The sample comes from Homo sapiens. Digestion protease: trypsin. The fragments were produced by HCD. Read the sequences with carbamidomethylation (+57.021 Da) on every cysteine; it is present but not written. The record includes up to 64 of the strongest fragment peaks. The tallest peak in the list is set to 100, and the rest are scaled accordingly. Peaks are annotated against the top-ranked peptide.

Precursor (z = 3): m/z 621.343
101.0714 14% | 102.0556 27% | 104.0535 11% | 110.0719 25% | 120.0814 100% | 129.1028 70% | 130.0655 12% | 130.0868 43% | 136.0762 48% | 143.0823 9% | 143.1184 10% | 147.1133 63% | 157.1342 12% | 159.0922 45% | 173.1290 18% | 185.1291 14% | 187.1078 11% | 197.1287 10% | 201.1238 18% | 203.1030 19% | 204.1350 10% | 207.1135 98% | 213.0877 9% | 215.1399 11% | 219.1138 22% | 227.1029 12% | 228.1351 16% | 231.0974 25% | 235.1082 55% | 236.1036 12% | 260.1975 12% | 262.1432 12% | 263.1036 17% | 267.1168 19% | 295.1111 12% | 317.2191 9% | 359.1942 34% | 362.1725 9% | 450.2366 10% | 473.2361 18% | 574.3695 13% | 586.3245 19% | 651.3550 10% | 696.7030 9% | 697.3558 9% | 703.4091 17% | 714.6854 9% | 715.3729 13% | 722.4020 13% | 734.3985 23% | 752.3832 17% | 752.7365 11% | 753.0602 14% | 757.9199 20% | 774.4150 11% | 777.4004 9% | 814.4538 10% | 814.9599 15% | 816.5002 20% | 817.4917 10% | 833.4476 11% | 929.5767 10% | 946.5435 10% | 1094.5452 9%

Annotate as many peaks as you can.
y1 147.1133
y5 574.3695
y6 703.4091
y7 816.5002
y8 929.5767
y11(2+) 651.3550
y13(2+) 722.4020
y14(2+) 757.9199
y15(2+) 814.4538
b2 235.1082
y1-H2O 129.1028
y1-NH3 130.0868
y2-NH3 201.1238
a2 207.1135
immonium E 102.0556
immonium F 120.0814
y15(2+) iso1 814.9599

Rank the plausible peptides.
1. SFLAAANEEILESIRAK	99%

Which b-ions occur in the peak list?
b2.

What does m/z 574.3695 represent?
The ion y5 gives the peak at m/z 574.3695; it corresponds to the last 5 residues (SIRAK), charge 1+.